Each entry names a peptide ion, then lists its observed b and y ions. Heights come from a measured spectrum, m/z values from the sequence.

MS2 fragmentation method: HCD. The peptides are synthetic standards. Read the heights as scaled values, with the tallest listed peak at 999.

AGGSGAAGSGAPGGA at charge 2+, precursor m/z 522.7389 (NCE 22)
301.151 999 y4, 744.327 392 b11, 573.263 82 y8
472.215 62 b7, 147.076 62 y2, 644.300 60 y9
401.178 55 b6, 898.401 54 b13, 429.209 41 y6
616.269 34 b9, 516.241 33 y7, 673.290 29 b10
372.188 29 y5, 955.423 26 b14, 529.237 24 b8
204.098 23 y3, 273.119 14 b4, 330.141 11 b5
772.358 10 y11, 841.380 9 b12, 715.337 7 y10
129.066 3 b2

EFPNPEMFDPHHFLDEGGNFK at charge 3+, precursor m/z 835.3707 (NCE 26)
1008.949 999 y17++, 699.333 843 y12++, 1114.497 307 y19++
895.901 127 y15++, 1065.971 116 y18++, 830.381 113 y14++
277.118 100 b2, 651.310 72 y6, 1397.660 60 y12
1026.489 57 y9, 1163.548 52 y10, 960.423 48 y16++
879.421 45 y8, 756.847 44 y13++, 582.278 41 y10++
147.113 36 y1, 522.267 35 y5, 766.337 35 y7
488.214 14 b4, 294.181 11 y2

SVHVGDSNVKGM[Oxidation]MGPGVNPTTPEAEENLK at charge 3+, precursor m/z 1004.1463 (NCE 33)
324.167 999 b3, 929.457 657 y8, 1228.606 582 y11
423.235 254 b4, 1342.649 197 y12, 1030.505 158 y9
891.917 156 b18++, 895.427 153 b9, 703.362 140 y6
796.358 127 b8, 374.240 109 y3, 503.282 107 y4
892.430 94 y17++, 834.895 91 b17++, 595.283 88 b6
798.399 68 y15++, 1595.791 64 y15, 147.113 64 y1
1131.553 64 y10, 1023.522 59 b10, 940.443 54 b19++
465.232 51 y8++, 614.806 51 y11++, 1358.619 42 b13
785.361 42 b16++, 832.405 42 y7, 260.197 37 y2
682.315 36 b7

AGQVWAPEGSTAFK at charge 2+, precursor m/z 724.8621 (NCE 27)
836.415 999 y8, 257.124 890 b3, 1093.531 667 y10
907.452 603 y9, 356.193 355 b4, 613.309 275 b6
542.272 210 b5, 1192.600 125 y11, 610.320 70 y6
129.066 63 b2, 418.711 39 y8++, 294.181 31 y2
466.266 28 y4, 147.113 21 y1, 365.218 20 y3
739.362 19 y7, 553.298 14 y5, 547.269 8 y10++
596.803 7 y11++, 454.230 7 y9++, 660.833 6 y12++
710.362 4 b7, 1302.611 3 b13, 839.405 3 b8
1155.543 2 b12, 370.185 2 y7++, 689.344 2 y13++
896.426 1 b9, 983.458 1 b10

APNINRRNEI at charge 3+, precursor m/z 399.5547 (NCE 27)
514.783 999 y8++, 563.310 907 y9++, 457.762 144 y7++
401.220 45 y6++, 169.097 31 b2, 132.102 10 y1
533.281 7 b9++, 531.289 6 y4, 510.267 4 b5

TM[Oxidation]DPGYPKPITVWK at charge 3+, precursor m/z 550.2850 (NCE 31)
643.369 999 y11++, 743.445 551 y6, 968.593 334 y8
333.192 251 y2, 700.882 232 y12++, 147.113 202 y1
681.255 177 b6, 249.090 174 b2, 364.117 159 b3
372.226 144 y6++, 533.308 116 y4, 774.400 91 y13++
484.800 87 y8++, 518.192 64 b5, 594.842 28 y10++
432.261 25 y3, 566.332 25 y9++, 646.392 21 y5
436.274 17 y7++

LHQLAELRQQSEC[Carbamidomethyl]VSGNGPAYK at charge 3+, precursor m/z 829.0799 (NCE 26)
1118.045 999 y20++, 251.150 683 b2, 1054.016 434 y19++
379.209 348 b3, 997.473 330 y18++, 961.955 106 y17++
492.293 94 b4, 147.113 91 y1, 793.384 82 y8
840.892 78 y15++, 897.434 77 y16++, 797.394 66 b13++

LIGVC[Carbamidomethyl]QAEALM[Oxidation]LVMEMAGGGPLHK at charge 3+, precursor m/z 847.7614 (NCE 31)
1127.534 999 y11, 665.373 793 y7, 736.410 671 y8
284.197 571 b3, 227.175 570 b2, 867.451 553 y9
1158.054 527 y22++, 996.493 512 y10, 1080.009 505 y20++
1226.602 305 y12, 1055.555 286 b10, 935.965 280 y18++
1202.591 276 b11, 942.471 258 b9, 1129.544 232 y21++
1339.686 197 y13, 608.352 178 y6, 383.265 171 b4
900.446 153 y17++, 564.270 150 y11++, 999.994 131 y19++
284.172 131 y2, 494.309 130 y4, 1315.675 121 b12
1486.721 118 y14, 871.434 107 b8, 147.113 105 y1
551.330 93 y5, 742.392 83 b7, 800.406 79 y15++
835.925 78 y16++, 671.354 66 b6, 743.864 64 y14++
613.805 60 y12++, 670.347 56 y13++, 1599.806 51 y15
434.229 49 y9++, 498.750 44 y10++, 543.296 37 b5

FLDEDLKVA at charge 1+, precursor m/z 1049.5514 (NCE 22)
960.504 999 b8, 861.435 347 b7, 733.340 247 b6
620.256 119 b5, 317.218 89 y3, 430.302 57 y4
674.372 39 y6, 545.329 34 y5, 789.399 30 y7
505.229 30 b4

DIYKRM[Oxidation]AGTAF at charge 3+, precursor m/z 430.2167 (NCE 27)
166.086 999 y1, 229.118 163 b2, 562.282 117 b10++
530.766 98 y9++, 526.763 73 b9++, 237.123 55 y2
449.234 27 y8++, 392.182 22 b3, 897.461 19 y8
476.239 17 b8++, 412.210 11 b6++, 447.729 10 b7++